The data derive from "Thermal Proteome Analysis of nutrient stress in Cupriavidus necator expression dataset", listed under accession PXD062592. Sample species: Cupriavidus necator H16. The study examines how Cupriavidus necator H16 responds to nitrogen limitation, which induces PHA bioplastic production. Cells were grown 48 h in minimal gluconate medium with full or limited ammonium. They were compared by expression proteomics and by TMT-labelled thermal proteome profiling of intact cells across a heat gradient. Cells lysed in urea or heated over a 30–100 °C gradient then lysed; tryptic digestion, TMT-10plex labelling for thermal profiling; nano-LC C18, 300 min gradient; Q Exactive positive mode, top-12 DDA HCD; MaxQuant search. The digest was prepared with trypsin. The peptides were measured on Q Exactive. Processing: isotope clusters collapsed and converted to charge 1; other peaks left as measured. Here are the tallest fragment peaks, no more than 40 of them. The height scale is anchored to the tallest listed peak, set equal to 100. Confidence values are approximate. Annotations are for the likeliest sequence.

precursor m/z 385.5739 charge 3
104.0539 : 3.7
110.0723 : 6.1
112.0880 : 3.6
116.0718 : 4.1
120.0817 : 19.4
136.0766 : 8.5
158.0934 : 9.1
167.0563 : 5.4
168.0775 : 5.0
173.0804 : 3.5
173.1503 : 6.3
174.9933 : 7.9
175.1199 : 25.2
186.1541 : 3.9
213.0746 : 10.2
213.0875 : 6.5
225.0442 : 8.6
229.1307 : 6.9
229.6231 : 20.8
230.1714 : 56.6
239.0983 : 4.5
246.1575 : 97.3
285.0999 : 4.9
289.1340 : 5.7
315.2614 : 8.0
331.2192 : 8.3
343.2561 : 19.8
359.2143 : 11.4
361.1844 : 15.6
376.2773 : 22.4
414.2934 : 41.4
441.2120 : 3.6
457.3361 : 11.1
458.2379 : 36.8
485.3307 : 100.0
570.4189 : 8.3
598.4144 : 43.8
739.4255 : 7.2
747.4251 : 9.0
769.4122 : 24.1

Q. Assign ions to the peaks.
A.
175.1199,y1 +R
246.1575,y2 +A
361.1844,y3 +D
458.2379,y4 +P
229.6231,y4++
343.2561,b1 +[+229.1629]-I
414.2934,b2 +A
485.3307,b3 +A
598.4144,b4 +L
158.0934,y1-NH3
229.1307,y2-NH3
441.2120,y4-NH3
315.2614,a1
457.3361,a3
570.4189,a4
213.0875,PD internal
112.0880,immonium R-NH3
230.1714,cleaved tag

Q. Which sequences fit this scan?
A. [+229.1629]-IAALVPDAR
Reliability: firm